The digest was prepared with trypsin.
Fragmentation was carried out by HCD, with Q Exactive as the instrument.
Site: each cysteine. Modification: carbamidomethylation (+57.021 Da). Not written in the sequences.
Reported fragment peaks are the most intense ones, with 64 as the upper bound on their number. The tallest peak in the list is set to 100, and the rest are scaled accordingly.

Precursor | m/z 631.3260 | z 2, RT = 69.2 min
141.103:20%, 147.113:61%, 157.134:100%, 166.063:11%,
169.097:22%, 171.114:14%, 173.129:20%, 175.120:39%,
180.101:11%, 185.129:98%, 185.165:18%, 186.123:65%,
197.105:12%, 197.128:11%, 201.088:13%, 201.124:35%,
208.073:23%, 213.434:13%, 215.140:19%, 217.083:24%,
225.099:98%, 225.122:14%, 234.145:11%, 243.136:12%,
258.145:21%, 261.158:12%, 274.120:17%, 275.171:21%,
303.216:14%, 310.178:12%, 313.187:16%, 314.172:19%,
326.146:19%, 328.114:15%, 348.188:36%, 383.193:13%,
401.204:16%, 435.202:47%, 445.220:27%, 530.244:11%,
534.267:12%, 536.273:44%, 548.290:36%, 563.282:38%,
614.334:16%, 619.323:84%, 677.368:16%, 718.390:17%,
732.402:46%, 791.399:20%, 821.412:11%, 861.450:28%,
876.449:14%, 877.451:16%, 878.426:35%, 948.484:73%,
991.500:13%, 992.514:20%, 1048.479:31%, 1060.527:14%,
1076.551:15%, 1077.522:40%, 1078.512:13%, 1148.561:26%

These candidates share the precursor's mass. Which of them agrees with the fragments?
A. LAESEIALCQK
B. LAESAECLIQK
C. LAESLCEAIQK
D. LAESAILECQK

The answer is LAESEIALCQK, option A.

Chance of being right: 99%
Identified fragments: {"y1": 147.113, "a2": 157.134, "b2": 185.129, "internal AE": 201.088, "internal EI-CO": 215.140, "internal ES": 217.083, "internal EI-H2O": 225.122, "internal EI": 243.136, "y2-NH3": 258.145, "internal LC": 274.120, "y2": 275.171, "b3": 314.172, "b4-H2O": 383.193, "b4": 401.204, "y3": 435.202, "b5": 530.244, "y4": 548.290, "y5": 619.323, "y6": 732.402, "y7": 861.450, "y8": 948.484, "y9": 1077.522, "y10": 1148.561}
Probable co-eluting peptide: SHTSLKDELSDISQGGSK, 3+, precursor 630.31. Ions: b2 225.099, y2 234.145, b3 326.146, y4 348.188, y6 563.282, y9 878.426, y10 991.500